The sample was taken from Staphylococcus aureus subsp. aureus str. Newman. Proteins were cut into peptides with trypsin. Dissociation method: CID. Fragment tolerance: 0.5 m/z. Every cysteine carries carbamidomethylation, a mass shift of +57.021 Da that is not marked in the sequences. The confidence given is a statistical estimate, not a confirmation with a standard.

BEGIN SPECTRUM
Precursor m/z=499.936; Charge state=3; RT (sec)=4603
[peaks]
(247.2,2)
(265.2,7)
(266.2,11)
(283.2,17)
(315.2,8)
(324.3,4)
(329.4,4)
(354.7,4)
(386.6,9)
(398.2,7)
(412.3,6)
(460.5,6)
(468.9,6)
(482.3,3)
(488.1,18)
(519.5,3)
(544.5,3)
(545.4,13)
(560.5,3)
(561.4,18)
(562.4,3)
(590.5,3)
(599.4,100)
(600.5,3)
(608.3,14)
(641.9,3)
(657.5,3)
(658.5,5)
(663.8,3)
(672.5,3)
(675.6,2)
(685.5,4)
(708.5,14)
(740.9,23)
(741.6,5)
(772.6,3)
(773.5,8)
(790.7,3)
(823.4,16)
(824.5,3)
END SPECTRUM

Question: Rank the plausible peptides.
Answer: {"QSK[Label:13C(6)15N(2)]PILDFYDQK[Label:13C(6)15N(2)]": 0.99}

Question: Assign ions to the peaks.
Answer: 266.2 -> y2-17, 283.2 -> y2, 324.3 -> a3, 354.7 -> y5^2, 398.2 -> y3, 412.3 -> y6^2, 468.9 -> y7^2, 545.4 -> b5-17, 561.4 -> y4, 599.4 -> b10-18^2, 608.3 -> b10^2, 641.9 -> y10^2, 657.5 -> b6-18, 672.5 -> b11^2, 675.6 -> b6, 685.5 -> y11^2, 708.5 -> y5, 823.4 -> y6, 824.5 -> y6 isotope

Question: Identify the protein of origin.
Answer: Adenylate kinase (adk, P65201), residues 178 to 189.

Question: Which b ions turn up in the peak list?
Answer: b6, b10 and b11.